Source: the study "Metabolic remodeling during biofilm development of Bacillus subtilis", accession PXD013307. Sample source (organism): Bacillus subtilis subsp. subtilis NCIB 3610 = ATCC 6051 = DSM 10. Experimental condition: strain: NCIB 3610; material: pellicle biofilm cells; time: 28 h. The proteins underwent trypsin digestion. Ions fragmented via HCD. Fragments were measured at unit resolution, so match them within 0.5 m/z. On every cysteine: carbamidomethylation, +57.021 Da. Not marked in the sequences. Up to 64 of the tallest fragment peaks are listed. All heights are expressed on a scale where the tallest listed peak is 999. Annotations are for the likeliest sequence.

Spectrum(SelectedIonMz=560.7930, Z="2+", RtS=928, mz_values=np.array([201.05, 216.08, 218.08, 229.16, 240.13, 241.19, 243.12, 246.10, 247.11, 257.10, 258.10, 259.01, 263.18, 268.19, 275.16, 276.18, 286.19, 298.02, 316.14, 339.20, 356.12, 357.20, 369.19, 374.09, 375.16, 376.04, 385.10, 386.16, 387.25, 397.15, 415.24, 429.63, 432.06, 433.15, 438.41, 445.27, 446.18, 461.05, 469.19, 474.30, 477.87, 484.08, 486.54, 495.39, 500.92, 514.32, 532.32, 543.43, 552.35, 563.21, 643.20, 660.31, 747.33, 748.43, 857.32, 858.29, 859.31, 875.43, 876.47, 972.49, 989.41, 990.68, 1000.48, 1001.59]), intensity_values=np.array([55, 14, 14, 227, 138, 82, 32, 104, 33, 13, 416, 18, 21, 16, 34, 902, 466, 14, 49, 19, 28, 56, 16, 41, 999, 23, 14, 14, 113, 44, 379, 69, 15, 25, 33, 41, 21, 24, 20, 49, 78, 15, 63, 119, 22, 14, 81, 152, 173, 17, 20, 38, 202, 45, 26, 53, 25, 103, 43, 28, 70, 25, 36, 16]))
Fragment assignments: {"275.16": "y2", "445.27": "y4", "532.32": "y5", "660.31": "y6", "747.33": "y7", "875.43": "y8", "438.41": "y8²⁺", "989.41": "y9", "495.39": "y9²⁺", "246.10": "b2", "374.09": "b3", "461.05": "b4", "857.32": "y8-H2O", "972.49": "y9-NH3", "229.16": "b2-NH3", "356.12": "b3-H2O", "357.20": "b3-NH3", "433.15": "a4", "258.10": "y2-NH3 or y5-H2O²⁺", "748.43": "y7 isotope", "876.47": "y8 isotope"}
Putative peptide: MNQSQSGLKK [high]
PTMs: none
Mass error: +0.7 ppm
Share of listed intensity explained: 29%
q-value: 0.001
Species: Bacillus subtilis
Stretches of unproven order: G7-L8